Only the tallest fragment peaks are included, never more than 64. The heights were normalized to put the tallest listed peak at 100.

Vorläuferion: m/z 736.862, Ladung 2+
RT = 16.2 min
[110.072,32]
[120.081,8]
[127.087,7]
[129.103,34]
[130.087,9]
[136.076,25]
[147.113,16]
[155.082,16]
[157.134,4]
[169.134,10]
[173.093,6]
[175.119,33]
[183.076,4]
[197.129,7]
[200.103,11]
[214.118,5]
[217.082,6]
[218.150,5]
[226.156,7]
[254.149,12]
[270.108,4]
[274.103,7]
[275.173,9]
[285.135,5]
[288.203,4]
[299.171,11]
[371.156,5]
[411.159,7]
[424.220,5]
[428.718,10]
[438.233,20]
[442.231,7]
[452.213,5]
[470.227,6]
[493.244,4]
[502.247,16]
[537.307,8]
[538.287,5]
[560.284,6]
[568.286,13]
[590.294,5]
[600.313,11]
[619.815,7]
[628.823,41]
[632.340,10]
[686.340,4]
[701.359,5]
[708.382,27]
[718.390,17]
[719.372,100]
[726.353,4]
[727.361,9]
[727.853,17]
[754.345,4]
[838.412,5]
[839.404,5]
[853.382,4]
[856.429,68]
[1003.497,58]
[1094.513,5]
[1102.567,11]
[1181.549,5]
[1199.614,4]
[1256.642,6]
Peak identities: H immonium (110.072), F immonium (120.081), internal GP-CO (127.087), internal GP (155.082), internal PV-CO (169.134), y1 (175.119), internal PV (197.129), b2 (217.082), internal GPV (254.149), internal DGP (270.108), b3 (274.103), internal FH (285.135), b4 (371.156), y7 2+ (428.718), a5 (442.231), b5-H2O (452.213), b5 (470.227), y8-H2O 2+ (493.244), y8 2+ (502.247), internal PVFHS (568.286), y10 2+ (600.313), y11-H2O 2+ (619.815), y11 2+ (628.823), y5 (632.340), y12 2+ (686.340), y6-H2O (701.359), y6 (719.372), a7 (726.353), precursor-H2O 2+ (727.853), b7 (754.345), y7-H2O (838.412), y7-NH3 (839.404), y7 (856.429), y8 (1003.497), y9 (1102.567), y10 (1199.614), y11 (1256.642)
Candidates:
1. TDGPVFHSNTLER, probability 99%
Mods: none
Elemental formula: C63H97N19O22
Explained intensity: 68%
Protein match: Angiomotin (AMOT, Q4VCS5)
Protein positions: 1052-1064
Organism: Homo sapiens
Residues the ladder does not order: N9-E12

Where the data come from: Species: Homo sapiens. Experimental condition: strain: HEK293T; material: cells; treatment: bait: NME4. Peptides were produced with trypsin as the protease. The mass spectrometer used was Q Exactive HF, with HCD as the fragmentation method.